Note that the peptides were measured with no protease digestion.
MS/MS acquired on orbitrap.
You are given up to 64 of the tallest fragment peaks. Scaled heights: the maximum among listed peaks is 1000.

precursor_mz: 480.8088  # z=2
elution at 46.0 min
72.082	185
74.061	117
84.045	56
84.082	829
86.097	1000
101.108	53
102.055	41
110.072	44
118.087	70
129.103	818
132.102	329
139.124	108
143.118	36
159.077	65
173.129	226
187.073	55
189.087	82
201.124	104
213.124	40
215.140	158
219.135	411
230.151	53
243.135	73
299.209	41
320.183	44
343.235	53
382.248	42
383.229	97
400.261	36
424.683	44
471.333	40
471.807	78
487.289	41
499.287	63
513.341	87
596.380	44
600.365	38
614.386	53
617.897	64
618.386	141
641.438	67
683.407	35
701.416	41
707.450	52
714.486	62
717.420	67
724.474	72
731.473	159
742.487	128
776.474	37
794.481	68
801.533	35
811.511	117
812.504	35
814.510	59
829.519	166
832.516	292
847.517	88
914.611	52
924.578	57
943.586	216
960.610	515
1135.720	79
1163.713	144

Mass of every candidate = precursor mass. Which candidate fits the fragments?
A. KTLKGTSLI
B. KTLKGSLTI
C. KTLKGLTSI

Answer: C
The matched b and y ions number 8 for A, 8 for B and 12 for C.

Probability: 95%
Fragment ions:
- y1, 132.102
- y2, 219.135
- y3, 320.183
- y6, 618.386
- y7, 731.473
- y8, 832.516
- b2, 230.151
- b3, 343.235
- b4, 471.333
- b6, 641.438
- b7, 742.487
- b8, 829.519
- y2-H2O, 201.124
- y8-H2O, 814.510
- b2-NH3, 213.124
- b7-H2O, 724.474
- b8-H2O, 811.511
- a1, 101.108
- a7, 714.486
- parent-H2O++, 471.807
- parent, 960.610
- internal TS, 189.087
- internal TL, 215.140
- internal LKG, 299.209
- Imm-T, 74.061
- Imm-K-NH3, 84.082
- Imm-L/I, 86.097